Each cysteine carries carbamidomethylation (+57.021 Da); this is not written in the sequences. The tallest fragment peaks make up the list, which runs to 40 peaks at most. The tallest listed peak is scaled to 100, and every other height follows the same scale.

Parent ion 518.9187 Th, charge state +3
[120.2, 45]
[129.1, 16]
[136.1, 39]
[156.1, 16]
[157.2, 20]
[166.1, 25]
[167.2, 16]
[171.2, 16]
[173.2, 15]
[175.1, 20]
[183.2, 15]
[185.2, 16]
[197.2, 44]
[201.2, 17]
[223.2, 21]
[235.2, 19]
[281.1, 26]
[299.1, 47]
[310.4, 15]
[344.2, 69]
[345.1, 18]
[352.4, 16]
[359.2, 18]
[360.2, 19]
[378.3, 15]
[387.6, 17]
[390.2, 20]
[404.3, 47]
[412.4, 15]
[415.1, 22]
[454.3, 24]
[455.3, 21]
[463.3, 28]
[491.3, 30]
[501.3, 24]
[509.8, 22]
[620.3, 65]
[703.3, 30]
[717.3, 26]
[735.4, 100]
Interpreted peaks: 344.2 b(3)+ +EIT, 491.3 b(4)+ +F, 620.3 b(5)+ +E, 717.3 b(6)+ +P, 359.2 b(6)++, 129.1 y(1)-H2O+, 463.3 a(4)+, 120.2 Imm-F, 136.1 Imm-Y
Possible peptides:
#1 EITFEPNQTAYNK	about even
Measured neutral mass: 1553.734 Da

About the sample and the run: The biological material was derived from Salmonella phage SPN3US. Protease used: trypsin. Note that the instrument was Orbitrap Fusion Lumos. Expect fragment mass errors of up to 0.5 m/z.